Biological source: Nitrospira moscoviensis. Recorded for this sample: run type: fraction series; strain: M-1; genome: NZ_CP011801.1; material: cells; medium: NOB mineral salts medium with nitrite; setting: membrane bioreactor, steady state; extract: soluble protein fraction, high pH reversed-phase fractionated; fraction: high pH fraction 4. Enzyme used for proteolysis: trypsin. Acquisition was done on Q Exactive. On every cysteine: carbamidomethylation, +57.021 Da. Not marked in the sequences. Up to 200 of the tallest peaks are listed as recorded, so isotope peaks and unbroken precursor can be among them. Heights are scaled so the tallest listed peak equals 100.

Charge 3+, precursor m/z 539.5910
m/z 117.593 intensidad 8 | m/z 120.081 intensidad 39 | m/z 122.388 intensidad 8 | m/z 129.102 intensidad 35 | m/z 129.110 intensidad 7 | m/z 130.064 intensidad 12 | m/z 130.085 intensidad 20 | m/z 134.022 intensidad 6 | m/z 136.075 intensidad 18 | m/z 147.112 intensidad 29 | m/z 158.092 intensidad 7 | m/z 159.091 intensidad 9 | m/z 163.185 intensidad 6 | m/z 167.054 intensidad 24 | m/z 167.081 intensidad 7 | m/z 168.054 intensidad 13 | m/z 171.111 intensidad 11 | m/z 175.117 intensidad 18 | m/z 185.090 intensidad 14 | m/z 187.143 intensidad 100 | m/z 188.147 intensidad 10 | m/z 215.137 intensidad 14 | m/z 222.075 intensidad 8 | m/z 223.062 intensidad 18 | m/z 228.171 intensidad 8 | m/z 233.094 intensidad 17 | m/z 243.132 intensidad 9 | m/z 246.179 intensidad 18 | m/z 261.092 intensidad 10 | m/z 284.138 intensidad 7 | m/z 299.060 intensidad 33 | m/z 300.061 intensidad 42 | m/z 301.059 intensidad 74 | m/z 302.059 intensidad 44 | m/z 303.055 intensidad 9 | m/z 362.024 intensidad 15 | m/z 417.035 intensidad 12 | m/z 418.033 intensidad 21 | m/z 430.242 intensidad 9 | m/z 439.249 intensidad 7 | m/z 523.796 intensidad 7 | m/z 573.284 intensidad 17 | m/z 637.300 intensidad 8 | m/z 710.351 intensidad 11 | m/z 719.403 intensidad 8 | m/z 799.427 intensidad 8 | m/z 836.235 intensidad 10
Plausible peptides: {"TLEMGDLFHPDDVK": "strong, 90%"}
Modifications: none | Molecular formula: C71H109N17O24S | Theoretical neutral mass: 1615.7552 Da | Share of listed intensity explained: 34% | Measured neutral mass: 1615.751 Da | Residues the ladder does not order: T1-L2, E3-H9, P10-D12
Peak annotations:
147.112	y1
246.179	y2
573.284	y5
215.137	b2
129.102	y1-H2O
130.085	y1-NH3
228.171	y2-H2O
187.143	a2
120.081	imm(F)
188.147	a2 isotope